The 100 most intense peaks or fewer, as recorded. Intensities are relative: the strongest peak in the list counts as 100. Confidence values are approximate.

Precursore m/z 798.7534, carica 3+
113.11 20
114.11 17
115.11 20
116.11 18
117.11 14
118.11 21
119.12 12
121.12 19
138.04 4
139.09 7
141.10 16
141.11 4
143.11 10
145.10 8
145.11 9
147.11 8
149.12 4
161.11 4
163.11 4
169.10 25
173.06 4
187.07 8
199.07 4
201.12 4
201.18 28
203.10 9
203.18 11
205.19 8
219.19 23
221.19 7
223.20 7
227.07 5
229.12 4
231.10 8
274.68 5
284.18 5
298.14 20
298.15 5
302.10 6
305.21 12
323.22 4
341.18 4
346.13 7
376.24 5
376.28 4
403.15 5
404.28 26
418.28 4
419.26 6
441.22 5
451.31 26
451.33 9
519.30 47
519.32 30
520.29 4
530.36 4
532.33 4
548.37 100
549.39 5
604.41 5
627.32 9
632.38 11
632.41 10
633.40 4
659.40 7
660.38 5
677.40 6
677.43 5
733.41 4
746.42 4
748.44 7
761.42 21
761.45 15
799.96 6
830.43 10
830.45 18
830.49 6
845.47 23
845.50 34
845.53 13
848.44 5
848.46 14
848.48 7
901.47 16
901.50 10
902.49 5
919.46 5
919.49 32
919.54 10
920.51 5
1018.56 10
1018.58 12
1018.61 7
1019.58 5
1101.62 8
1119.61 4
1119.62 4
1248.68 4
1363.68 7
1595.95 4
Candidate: [iTRAQ8plex]-VDLESAVTEDGEPAEPK[iTRAQ8plex]
Confidence in the match: confident
Not ruled out: none in contention
Modified residues: an iTRAQ 8-plex tag on the N-terminus and an iTRAQ 8-plex tag on K17
Mass error: -1.6 ppm
Explained intensity: 50%
Bond coverage: 15 of 16
Measured neutral mass: 2393.238 Da
Order not fixed by the main ion series: G11-E12
Annotated peaks: tag reporter 113.11, tag reporter 114.11, tag reporter 115.11, tag reporter 116.11, tag reporter 117.11, tag reporter 118.11, tag reporter 119.12, tag reporter 121.12, y2++ 274.68, a1+ 376.28, b1+ 404.28, y1+ 451.31, b2+ 519.30, y2-H2O+ 530.36, y2+ 548.37, a3+ 604.41, b3+ 632.38, y3-H2O+ 659.40, y3-NH3+ 660.38, y3+ 677.40, y4+ 748.44, b4+ 761.42, b5-H2O+ 830.45, y5+ 845.50, b5+ 848.46, b6-H2O+ 901.50, b6+ 919.49, b7+ 1018.58, b7+ iso1 1019.58, b8-H2O+ 1101.62, b8+ 1119.62, b9+ 1248.68, b10+ 1363.68

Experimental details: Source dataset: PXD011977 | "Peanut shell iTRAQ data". Taxon: Arachis hypogaea. Recorded for this sample: run type: fraction series; material: shell; extract: high-pH reversed-phase peptide fraction; itraq channels: mixed treatment conditions. Digestion of the proteins employed trypsin. Measured on TripleTOF 5600.